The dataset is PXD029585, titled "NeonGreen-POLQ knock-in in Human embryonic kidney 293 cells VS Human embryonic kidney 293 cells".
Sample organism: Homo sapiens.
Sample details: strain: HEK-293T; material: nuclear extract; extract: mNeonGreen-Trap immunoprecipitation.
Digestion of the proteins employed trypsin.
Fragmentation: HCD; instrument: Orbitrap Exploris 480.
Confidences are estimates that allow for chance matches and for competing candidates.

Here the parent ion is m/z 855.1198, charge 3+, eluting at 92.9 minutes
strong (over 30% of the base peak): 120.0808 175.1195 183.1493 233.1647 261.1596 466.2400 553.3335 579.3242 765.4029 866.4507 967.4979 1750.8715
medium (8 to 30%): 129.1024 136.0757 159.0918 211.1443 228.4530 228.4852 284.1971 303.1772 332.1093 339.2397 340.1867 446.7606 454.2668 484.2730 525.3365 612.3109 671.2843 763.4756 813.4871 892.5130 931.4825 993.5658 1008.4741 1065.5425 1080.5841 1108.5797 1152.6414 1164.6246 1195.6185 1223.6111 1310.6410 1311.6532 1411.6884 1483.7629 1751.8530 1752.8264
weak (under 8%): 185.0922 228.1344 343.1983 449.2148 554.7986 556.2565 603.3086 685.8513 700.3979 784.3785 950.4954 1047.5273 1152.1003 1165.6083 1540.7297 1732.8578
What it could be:
#1 IFPIKDVPLETDDLTTWLYQR (prob. 99%)
Molecular formula: C120H183N27O35 | Calculated monoisotopic mass: 2562.3370 Da | Matched intensity: 75% | Bonds covered: 14 of 20 | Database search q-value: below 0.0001 | From protein: Acyl-CoA:lysophosphatidylglycerol acyltransferase 1 (LPGAT1, Q92604) | Species: Homo sapiens | Observed mass: 2562.338 Da
Labelled peaks: 120.08 is imm. F; 136.08 is imm. Y; 159.09 is imm. W; 175.12 is y1; 183.15 is int PI-CO; 211.14 is int PI; 233.16 is a2; 261.16 is b2; 303.18 is y2; 332.11 is int TDD; 339.24 is int PIK; 340.19 is int PLE; 343.20 is int KDV; 449.21 is y3-NH3; 454.27 is int PIKD; 466.24 is y3; 553.33 is int PIKDV; 579.32 is y4; 671.28 is int PLETDD; 765.40 is y5; 813.49 is b7; 866.45 is y6; 967.50 is y7; 1080.58 is y8; 1152.10 is y19²⁺; 1195.62 is y9; 1310.64 is y10; 1311.65 is y10 iso1; 1411.69 is y11; 1483.76 is b13; 1540.73 is y12; 1732.86 is y14-H2O; 1750.87 is y14